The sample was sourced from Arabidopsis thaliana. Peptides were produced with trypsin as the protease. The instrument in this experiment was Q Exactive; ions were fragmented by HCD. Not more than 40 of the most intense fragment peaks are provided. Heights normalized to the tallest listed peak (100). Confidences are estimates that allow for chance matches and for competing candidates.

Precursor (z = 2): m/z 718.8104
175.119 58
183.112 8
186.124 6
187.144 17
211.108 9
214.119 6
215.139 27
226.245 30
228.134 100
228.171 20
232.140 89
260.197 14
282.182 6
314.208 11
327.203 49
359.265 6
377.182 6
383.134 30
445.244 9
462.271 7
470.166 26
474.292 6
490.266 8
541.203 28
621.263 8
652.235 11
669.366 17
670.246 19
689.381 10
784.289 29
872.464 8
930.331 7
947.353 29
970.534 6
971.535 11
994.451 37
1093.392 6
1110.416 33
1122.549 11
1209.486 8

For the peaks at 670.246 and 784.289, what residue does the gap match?
The gap equals 114.043 and corresponds to asparagine (N), which has a residue mass of 114.043.

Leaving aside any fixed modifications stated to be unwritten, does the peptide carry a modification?
Yes, the peptide carries trioxidation on C10.

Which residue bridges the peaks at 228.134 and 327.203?
The match is valine (V): gap 99.069, residue mass 99.068.

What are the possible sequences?
INVYYNEASC(+47.98)GR, probability 90%

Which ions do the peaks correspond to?
175.119 is y(1); 232.140 is y(2); 383.134 is y(3); 470.166 is y(4); 541.203 is y(5); 670.246 is y(6); 784.289 is y(7); 947.353 is y(8); 1110.416 is y(9); 1209.486 is y(10); 228.134 is b(2); 327.203 is b(3); 490.266 is b(4); 652.235 is y(6)-H2O; 930.331 is y(8)-NH3; 1093.392 is y(9)-NH3; 211.108 is b(2)-NH3; 462.271 is a(4); 186.124 is NV-CO internal; 214.119 is NV internal; 377.182 is NVY internal

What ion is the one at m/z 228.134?
The signal at m/z 228.134 is annotated b(2): the first 2 residues (IN), charge 1+.

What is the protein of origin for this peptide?
Tubulin beta-3 chain (TUBB3, Q9ASR0), residues 47 to 58 (shared; other genes: 3).

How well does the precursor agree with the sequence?
The theoretical value, m/z 718.8092, yields a relative error of +1.7 ppm.